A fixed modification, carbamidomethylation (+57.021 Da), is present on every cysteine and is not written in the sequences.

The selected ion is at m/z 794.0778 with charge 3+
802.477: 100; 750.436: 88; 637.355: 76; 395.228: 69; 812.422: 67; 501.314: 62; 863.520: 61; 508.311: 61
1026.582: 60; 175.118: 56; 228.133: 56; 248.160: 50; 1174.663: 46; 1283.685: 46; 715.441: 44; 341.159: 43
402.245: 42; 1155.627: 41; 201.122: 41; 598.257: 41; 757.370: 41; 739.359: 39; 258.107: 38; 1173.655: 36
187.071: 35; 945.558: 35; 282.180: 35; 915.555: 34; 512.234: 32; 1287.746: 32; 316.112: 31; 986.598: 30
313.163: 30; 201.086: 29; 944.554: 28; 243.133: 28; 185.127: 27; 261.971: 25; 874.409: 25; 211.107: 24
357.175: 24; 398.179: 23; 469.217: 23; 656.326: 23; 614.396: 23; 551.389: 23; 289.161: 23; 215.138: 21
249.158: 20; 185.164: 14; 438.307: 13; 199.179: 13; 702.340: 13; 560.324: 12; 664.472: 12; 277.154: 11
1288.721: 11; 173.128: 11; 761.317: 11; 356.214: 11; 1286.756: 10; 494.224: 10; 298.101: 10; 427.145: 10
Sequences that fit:
#1 VQEGELTPGWGAEYLIELFTK, probability 99%
Formula: C111H166N24O34
Calculated mass: 2379.1998 Da
Mass error: +4.9 ppm
Share of listed intensity explained: 48%
Bonds covered: 13 of 20
Protein match: AAA+ ATPase domain-containing protein (TRIADDRAFT_19400, B3RIU6)
Position in protein: 336-356
Observed mass: 2379.212 Da
Order not shown by the fragments: V1-Q2, G4-L6, P8-W10, G11-A12, T20-K21
Ion assignments: 750.436 -> y_6; 637.355 -> y_5; 395.228 -> y_3; 812.422 -> y_14²⁺; 863.520 -> y_7; 508.311 -> y_4; 1026.582 -> y_8; 228.133 -> b_2; 248.160 -> y_2; 1283.685 -> y_11; 341.159 -> int(PGW); 1155.627 -> y_9; 598.257 -> int(PGWGAE); 757.370 -> b_7; 739.359 -> b_7-H2O; 258.107 -> int(GAE); 316.112 -> int(EGE); 211.107 -> b_2-NH3; 357.175 -> b_3; 398.179 -> int(PGWG); 469.217 -> int(PGWGA); 656.326 -> b_6; 356.214 -> int(LIE); 298.101 -> int(EGE-H2O)
Likely interfering peptide: KPLVIIAEDIDGEALSTLVLNR [z=3] - 175.118 -> y_1; 289.161 -> y_2; 402.245 -> y_3; 438.307 -> b_4; 501.314 -> y_4; 551.389 -> b_5; 614.396 -> y_5; 664.472 -> b_6; 715.441 -> y_6; 802.477 -> y_7; 915.555 -> y_8; 986.598 -> y_9

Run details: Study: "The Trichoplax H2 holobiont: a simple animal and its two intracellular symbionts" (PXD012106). The analysed material came from Trichoplax sp. H2. Peptides were generated by digestion with trypsin. Data were collected with HCD fragmentation on Q Exactive.